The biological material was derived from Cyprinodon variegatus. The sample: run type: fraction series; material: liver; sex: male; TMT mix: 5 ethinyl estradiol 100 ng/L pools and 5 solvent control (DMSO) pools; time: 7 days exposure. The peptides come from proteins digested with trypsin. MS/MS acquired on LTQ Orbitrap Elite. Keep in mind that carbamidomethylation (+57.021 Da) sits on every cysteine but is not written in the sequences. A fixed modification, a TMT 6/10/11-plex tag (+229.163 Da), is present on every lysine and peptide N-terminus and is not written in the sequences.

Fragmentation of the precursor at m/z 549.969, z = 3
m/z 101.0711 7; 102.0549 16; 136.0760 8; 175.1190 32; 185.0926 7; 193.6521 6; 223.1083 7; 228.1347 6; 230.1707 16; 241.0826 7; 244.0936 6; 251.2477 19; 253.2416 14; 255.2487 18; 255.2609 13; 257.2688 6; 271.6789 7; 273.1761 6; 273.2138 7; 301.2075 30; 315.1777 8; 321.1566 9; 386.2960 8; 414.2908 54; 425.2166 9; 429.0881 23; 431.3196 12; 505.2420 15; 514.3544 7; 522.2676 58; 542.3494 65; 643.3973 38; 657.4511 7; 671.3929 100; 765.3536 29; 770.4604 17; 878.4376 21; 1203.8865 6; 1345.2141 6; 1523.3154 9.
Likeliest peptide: AIQEVLNEPSYR (confidence 99%)
Modifications: only the fixed ones; Elemental formula: C70[13C]4H119N18[15N]O23; Calculated monoisotopic mass: 1646.8831 Da; Matched intensity: 76%; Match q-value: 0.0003; Stretches of unproven order: N7-E8, S10-Y11
Fragment matches:
m/z 101.0711 7 [imm. Q]; 102.0549 16 [imm. E]; 136.0760 8 [imm. Y]; 175.1190 32 [y1]; 185.0926 7 [internal PS]; 193.6521 6 [none]; 223.1083 7 [none]; 228.1347 6 [internal LN]; 230.1707 16 [tag ion]; 241.0826 7 [none]; 244.0936 6 [internal NE]; 251.2477 19 [none]; 253.2416 14 [none]; 255.2487 18 [none]; 255.2609 13 [none]; 257.2688 6 [none]; 271.6789 7 [none]; 273.1761 6 [none]; 273.2138 7 [a1]; 301.2075 30 [b1]; 315.1777 8 [none]; 321.1566 9 [y2-NH3]; 386.2960 8 [a2]; 414.2908 54 [b2]; 425.2166 9 [y3]; 429.0881 23 [none]; 431.3196 12 [none]; 505.2420 15 [y4-NH3]; 514.3544 7 [a3]; 522.2676 58 [y4]; 542.3494 65 [b3]; 643.3973 38 [a4]; 657.4511 7 [none]; 671.3929 100 [b4]; 765.3536 29 [y6]; 770.4604 17 [b5]; 878.4376 21 [y7]; 1203.8865 6 [none]; 1345.2141 6 [none]; 1523.3154 9 [none].